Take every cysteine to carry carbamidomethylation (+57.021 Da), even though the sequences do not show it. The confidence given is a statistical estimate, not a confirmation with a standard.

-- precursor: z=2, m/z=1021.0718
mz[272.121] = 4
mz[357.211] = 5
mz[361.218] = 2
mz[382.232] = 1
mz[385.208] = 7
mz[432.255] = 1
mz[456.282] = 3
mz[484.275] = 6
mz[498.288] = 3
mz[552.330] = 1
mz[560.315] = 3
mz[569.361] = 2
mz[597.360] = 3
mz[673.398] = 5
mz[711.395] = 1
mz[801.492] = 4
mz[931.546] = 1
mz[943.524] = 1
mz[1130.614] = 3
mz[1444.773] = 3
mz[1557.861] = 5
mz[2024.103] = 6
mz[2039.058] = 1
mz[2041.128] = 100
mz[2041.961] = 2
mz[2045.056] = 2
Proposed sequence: GVDLVLNSLAEEKLQASVR
Estimated probability: 99%
Modified residues: none
Monoisotopic mass: 2040.1215 Da
Mass error: +3.7 ppm
Explained intensity: 89%
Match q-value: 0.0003
Protein: Fatty acid synthase (FASN, P49327)
Location: 1740-1758
Species: Homo sapiens
Measured neutral mass: 2040.129 Da
Marked peaks:
mz[272.121] = 4 = b3+
mz[357.211] = 5 = a4+
mz[361.218] = 2 = y3+
mz[382.232] = 1 = unassigned
mz[385.208] = 7 = b4+
mz[432.255] = 1 = y4+
mz[456.282] = 3 = a5+
mz[484.275] = 6 = b5+
mz[498.288] = 3 = unassigned
mz[552.330] = 1 = unassigned
mz[560.315] = 3 = y5+
mz[569.361] = 2 = a6+
mz[597.360] = 3 = b6+
mz[673.398] = 5 = y6+
mz[711.395] = 1 = unassigned
mz[801.492] = 4 = y7+
mz[931.546] = 1 = unassigned
mz[943.524] = 1 = unassigned
mz[1130.614] = 3 = y10+
mz[1444.773] = 3 = y13+
mz[1557.861] = 5 = y14+
mz[2024.103] = 6 = unassigned
mz[2039.058] = 1 = unassigned
mz[2041.128] = 100 = prec+
mz[2041.961] = 2 = unassigned
mz[2045.056] = 2 = unassigned

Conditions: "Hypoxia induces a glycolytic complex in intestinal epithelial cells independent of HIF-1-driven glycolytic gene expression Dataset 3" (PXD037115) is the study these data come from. The sample material stems from Homo sapiens. The sample: strain: Caco-2; material: cells. Proteolytic enzyme: trypsin. These spectra were measured on Q Exactive. Charge deconvolution was applied to those fragments whose charge was readable.